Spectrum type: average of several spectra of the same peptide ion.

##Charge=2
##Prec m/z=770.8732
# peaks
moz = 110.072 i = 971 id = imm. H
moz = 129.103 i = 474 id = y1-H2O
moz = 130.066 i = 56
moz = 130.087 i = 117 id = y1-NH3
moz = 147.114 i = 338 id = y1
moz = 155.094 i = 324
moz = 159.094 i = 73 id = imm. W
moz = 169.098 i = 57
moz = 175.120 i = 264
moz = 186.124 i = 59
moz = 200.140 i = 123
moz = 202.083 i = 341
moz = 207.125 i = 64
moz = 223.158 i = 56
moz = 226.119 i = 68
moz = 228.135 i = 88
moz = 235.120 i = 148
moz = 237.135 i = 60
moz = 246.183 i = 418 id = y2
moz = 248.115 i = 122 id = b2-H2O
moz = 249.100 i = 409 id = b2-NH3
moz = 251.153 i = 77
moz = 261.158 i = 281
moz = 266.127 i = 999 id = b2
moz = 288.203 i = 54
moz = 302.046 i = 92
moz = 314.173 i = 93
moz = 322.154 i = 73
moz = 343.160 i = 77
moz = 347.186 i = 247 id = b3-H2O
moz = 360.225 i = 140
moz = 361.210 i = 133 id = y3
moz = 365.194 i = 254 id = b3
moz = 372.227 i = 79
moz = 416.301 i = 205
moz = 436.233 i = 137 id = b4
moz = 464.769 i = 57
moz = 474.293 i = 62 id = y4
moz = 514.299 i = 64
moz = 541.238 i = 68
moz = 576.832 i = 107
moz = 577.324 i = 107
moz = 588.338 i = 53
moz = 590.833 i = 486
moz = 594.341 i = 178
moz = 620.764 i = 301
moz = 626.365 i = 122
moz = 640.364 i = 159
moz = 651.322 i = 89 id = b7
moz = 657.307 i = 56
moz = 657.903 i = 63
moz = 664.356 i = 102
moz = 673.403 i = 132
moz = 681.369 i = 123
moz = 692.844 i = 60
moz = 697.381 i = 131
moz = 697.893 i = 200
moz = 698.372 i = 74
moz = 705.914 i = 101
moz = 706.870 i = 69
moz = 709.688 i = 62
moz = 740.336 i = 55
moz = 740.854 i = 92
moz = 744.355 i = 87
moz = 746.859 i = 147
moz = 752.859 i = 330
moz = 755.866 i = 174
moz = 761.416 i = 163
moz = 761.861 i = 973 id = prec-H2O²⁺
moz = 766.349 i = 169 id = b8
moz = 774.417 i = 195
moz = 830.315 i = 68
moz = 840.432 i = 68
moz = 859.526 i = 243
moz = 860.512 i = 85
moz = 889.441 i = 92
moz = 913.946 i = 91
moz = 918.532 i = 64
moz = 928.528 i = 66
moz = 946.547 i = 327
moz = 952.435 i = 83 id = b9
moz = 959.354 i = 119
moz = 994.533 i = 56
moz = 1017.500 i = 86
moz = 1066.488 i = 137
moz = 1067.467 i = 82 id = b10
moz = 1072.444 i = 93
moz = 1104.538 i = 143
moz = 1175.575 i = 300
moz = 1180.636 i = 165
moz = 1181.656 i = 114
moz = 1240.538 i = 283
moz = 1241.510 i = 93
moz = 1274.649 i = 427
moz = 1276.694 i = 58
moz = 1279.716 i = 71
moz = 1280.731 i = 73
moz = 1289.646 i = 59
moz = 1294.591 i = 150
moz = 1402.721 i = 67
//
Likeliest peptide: HQVASGADWN[Deamidated]IDVK, secure, 99%
Mods: deamidation on N10; Chemical formula: C67H101N19O23; Theoretical neutral mass: 1539.7318 Da; Share of listed intensity explained: 37%; Bonds covered: 10 of 13; Residues the ladder does not order: H1-Q2, S5-A7

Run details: The specimen is from Escherichia coli. Fragmented by HCD.